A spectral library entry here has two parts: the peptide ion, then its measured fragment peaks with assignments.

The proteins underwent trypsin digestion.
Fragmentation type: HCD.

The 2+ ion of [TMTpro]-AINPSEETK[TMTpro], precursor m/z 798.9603
138.055 71
230.170 364
232.177 61
233.180 192
305.214 347 intact tag
348.257 264 a1
376.252 999 b1
388.288 93
451.320 392 y1
461.341 169 a2
489.336 628 b2
552.368 348 y2
575.384 144 a3
603.379 967 b3
681.411 237 y3
700.430 47 b4
787.463 87 b5
789.954 58 parent-H2O 2+
790.446 101 parent-NH3 2+
810.453 125 y4
834.398 67
837.415 66
839.424 57
897.485 137 y5
916.506 145 b6
976.528 79 y6-H2O
994.538 843 y6
1045.551 167 b7
1108.580 258 y7
1119.550 49
1146.599 90 b8
1221.668 147 y8
1292.702 82
1367.743 92
1418.763 70
1421.772 62
1435.774 228
1436.774 447
1439.784 511
1441.793 400
Posterior probability: 0.99

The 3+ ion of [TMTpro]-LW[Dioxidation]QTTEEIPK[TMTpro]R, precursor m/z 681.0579
110.072 311
136.076 216
175.119 869 y1
185.165 200
213.160 195
219.077 246
223.108 519
230.171 638
233.181 192
251.103 304
305.215 464 intact tag
352.740 208 y3 2+
390.304 298 a1
409.283 395 y4 2+
418.299 498 b1
435.326 253
451.321 394
461.304 253
486.305 211
589.362 233
627.890 204
636.367 214 b2
687.447 445 y3-NH3
704.474 471 y3
803.923 216 y10-NH3 2+
940.522 391
941.017 914
943.022 999
1176.694 227 y7
1200.669 210
1201.665 227
1204.672 389
1205.677 652
1224.608 315 b7
1277.741 239 y8
1718.890 199
1720.892 436
1726.910 334
1728.917 496
1730.923 524
Posterior probability: 0.90

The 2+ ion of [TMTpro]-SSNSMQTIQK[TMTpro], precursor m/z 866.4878
230.171 680
233.181 363
305.215 558 intact tag
388.288 233
392.247 390 b1
451.320 999 y1
479.279 203 b2
562.352 264 y2-NH3
579.379 848 y2
593.322 329 b3
652.360 133 a4
680.354 505 b4
692.463 459 y3
783.400 190 a5
793.510 481 y4
802.430 111
811.394 531 b5
828.421 114
857.477 146 parent-H2O 2+
857.971 229 parent-NH3 2+
904.543 122 y5-NH3
911.457 148 a6
921.570 246 y5
939.453 715 b6
996.477 174
1022.491 333 b7-H2O
1040.502 705 b7
1052.609 138 y6
1135.576 262 b8-H2O
1139.644 120 y7
1153.586 391 b8
1281.644 332 b9
1427.748 127
1502.794 123
1553.807 133
1557.813 176
1570.821 431
1571.821 778
1574.831 762
1576.840 655
Posterior probability: 0.90

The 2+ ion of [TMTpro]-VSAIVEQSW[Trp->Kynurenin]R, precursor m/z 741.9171
112.087 52 imm R-NH3
146.060 71
158.093 70 y1-NH3
174.055 90
175.119 298 y1
230.170 134
305.215 167 intact tag
313.130 46
348.167 207 y2-NH3
365.193 51 y2
371.229 50 int(SAIV)
376.288 184 a1
404.283 315 b1
435.199 45 y3-NH3
452.226 57 y3
491.316 114 b2
562.352 251 b3
563.257 47 y4-NH3
580.284 331 y4
675.437 342 b4
709.327 65 y5
732.910 46 parent-H2O 2+
774.505 188 b5
808.395 86 y6
903.548 150 b6
921.480 72 y7
992.517 98 y8
1031.607 48 b7
1079.549 402 y9
1178.615 72
1253.661 127
1304.668 79
1307.679 80
1308.679 121
1310.682 97
1321.688 280
1322.688 689
1325.699 999
1327.706 823
1353.695 66
Posterior probability: 0.90

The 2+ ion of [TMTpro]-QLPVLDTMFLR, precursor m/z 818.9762
120.081 80 imm F
158.093 45 y1-NH3
175.119 377 y1
197.129 54 int(PV)
230.170 129
233.165 45
271.177 63 y2-NH3
288.202 50 y2
305.214 124 intact tag
322.209 52
322.242 44
405.279 141 a1
418.246 77 y3-NH3
425.240 97 int(PVLD)
428.285 49
433.273 672 b1
451.320 86
518.362 123 a2
546.358 391 b2
566.310 58 y4
623.331 63
667.360 999 y5
742.480 171 b4
782.385 70 y6
855.562 60 b5
895.468 64 y7
970.590 136 b6
1071.635 47 b7
1091.592 524 y9
1204.678 238 y10
1332.731 45 b9-NH3
1407.777 84
1458.783 68
1462.806 57
1463.806 82
1475.807 286
1476.805 571
1479.819 332
1480.820 484
1481.825 495
Posterior probability: 0.99